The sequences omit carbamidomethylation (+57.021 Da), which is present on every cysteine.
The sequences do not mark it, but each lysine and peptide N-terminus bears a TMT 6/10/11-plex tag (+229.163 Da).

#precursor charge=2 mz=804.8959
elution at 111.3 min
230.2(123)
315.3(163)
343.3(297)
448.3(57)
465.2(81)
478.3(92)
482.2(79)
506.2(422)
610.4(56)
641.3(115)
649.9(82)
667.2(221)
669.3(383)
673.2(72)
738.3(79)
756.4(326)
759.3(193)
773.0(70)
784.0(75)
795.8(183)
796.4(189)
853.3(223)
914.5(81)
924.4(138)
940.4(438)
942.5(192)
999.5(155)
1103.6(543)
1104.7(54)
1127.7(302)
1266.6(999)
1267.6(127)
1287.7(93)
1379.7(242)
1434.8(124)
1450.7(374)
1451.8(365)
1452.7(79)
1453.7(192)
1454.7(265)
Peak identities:
  315.3 a1
  343.3 b1
  465.2 y3-NH3
  478.3 a2
  482.2 y3
  506.2 b2
  610.4 y4
  641.3 a3
  667.2 y5
  669.3 b3
  738.3 b4-H2O
  756.4 b4
  795.8 prec-H2O++
  853.3 y6
  914.5 a5
  924.4 b5-H2O
  940.4 y7
  942.5 b5
  999.5 b6
  1103.6 y8
  1104.7 y8 13C
  1127.7 b7
  1266.6 y9
  1267.6 y9 13C
  1287.7 b8
  1434.8 b9
Peptide: LYYSWGQCFR
Assignment confidence: 0.99
Alternative assignments: none close
Formula: C73[13C]4H106N17[15N]O18S
Calculated mass: 1607.7758 Da
Matched intensity: 72%
Protein match: Adiponectin receptor 1b (PAPYR_325, A0ABQ8UX79)
Protein positions: 67-76
Species: Paratrimastix pyriformis
Observed mass: 1607.777 Da
Order not fixed by the main ion series: none

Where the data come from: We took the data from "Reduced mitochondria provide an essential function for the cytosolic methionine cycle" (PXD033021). The sample was prepared from Paratrimastix pyriformis. Conditions of this sample: material: cells; tmt channels: differential centrifugation subcellular fractions (LOPIT). Digested with trypsin. The peptide ions were fragmented by CID; the mass spectrometer was Orbitrap Fusion. Fragments were measured at unit resolution, so match them within 0.5 m/z.